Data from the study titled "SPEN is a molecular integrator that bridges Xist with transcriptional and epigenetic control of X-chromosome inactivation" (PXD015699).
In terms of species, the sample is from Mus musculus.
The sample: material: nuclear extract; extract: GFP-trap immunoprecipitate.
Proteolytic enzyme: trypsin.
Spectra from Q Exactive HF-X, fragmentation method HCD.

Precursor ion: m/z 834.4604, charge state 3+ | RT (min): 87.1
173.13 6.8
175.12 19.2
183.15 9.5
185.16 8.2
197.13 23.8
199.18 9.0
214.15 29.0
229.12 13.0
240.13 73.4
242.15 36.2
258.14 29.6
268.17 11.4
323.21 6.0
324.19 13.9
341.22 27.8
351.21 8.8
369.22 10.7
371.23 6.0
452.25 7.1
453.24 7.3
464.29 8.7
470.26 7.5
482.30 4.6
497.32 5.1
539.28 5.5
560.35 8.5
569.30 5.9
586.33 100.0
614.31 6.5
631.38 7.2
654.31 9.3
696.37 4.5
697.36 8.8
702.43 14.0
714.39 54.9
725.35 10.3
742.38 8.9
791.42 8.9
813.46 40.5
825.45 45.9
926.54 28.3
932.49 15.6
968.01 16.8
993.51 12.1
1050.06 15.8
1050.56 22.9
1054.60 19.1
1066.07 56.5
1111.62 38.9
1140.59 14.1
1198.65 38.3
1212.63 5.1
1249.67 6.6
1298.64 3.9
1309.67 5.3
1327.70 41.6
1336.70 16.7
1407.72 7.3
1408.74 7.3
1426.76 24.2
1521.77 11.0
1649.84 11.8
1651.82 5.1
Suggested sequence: GTVLPVATIQNASTAMLMAASVARK (secure)
PTMs: none
Mass error: +3.5 ppm
Backbone bonds with an ion: 12 of 24
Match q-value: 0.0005
Protein's organism: Mus musculus
Measured neutral mass: 2500.359 Da
Residues whose order the peaks leave open: G1-V3, P5-V6, T8-I9, T14-M18, S21-K25
Fragment assignments: 240.13 b3-H2O; 258.14 b3; 268.17 PVA internal; 369.22 PVAT internal; 371.23 b4; 482.30 PVATI internal; 560.35 y5; 631.38 y6; 702.43 y7; 932.49 y18++; 968.01 y19++; 1066.07 y21++; 1249.67 y12; 1336.70 y13; 1407.72 y14; 1521.77 y15; 1649.84 y16